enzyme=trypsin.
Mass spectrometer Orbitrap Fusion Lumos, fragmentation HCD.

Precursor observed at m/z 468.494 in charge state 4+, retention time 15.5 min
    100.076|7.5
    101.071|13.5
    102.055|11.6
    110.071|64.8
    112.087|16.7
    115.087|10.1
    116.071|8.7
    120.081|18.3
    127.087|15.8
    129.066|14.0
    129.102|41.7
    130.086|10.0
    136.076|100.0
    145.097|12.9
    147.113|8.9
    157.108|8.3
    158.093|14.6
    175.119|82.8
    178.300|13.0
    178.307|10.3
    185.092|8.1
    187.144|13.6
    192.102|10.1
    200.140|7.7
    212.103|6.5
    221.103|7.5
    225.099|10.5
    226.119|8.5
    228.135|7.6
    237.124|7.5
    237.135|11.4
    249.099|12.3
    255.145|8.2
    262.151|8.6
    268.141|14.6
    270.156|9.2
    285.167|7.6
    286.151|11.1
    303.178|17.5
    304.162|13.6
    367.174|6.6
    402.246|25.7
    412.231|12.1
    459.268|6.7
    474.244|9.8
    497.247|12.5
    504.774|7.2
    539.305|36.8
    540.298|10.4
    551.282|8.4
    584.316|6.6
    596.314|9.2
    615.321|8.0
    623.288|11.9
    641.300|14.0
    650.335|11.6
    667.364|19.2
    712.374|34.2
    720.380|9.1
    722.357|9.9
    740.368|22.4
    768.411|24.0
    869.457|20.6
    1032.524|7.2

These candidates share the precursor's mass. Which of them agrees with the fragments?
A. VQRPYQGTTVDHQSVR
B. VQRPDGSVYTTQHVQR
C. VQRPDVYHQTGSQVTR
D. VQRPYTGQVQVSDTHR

The answer is B, VQRPDGSVYTTQHVQR. Count the b and y ions that match: 2 for A, 12 for B, 3 for C and 2 for D.

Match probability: 0.99
What each peak is: 101.071 imm. Q; 110.071 imm. H; 112.087 imm. R-NH3; 136.076 imm. Y; 157.108 y1-H2O; 158.093 y1-NH3; 175.119 y1; 200.140 a2; 228.135 b2; 237.135 HV internal; 270.156 y4^2+; 285.167 y2-H2O; 286.151 y2-NH3; 303.178 y2; 367.174 TQH internal; 402.246 y3; 497.247 QRPD internal; 539.305 y4; 596.314 b5; 650.335 y5-NH3; 667.364 y5; 712.374 a7; 722.357 b7-H2O; 740.368 b7; 768.411 y6; 869.457 y7; 1032.524 y8